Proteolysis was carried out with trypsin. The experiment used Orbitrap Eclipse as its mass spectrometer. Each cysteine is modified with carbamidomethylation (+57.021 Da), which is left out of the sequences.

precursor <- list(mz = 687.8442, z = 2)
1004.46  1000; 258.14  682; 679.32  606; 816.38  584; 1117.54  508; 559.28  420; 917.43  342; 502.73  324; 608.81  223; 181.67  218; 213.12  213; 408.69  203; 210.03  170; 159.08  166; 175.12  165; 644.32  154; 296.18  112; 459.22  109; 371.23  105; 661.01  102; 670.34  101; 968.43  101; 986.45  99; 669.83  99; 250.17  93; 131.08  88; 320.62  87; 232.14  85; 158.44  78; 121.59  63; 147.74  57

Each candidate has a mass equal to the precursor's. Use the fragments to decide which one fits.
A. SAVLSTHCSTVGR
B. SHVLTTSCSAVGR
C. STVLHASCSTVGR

SAVLSTHCSTVGR, candidate A. Matched b and y ions by option: 16 for A, 3 for B and 4 for C.

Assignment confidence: very high, 99%
Fragment ions: {"1004.46": "y9", "258.14": "b3", "679.32": "y6", "816.38": "y7", "1117.54": "y10", "559.28": "y10^2", "917.43": "y8", "502.73": "y9^2", "608.81": "y11^2", "408.69": "y7^2", "159.08": "b2", "175.12": "y1", "644.32": "y12^2", "459.22": "y8^2", "371.23": "b4", "986.45": "y9-H2O", "131.08": "a2", "232.14": "y2"}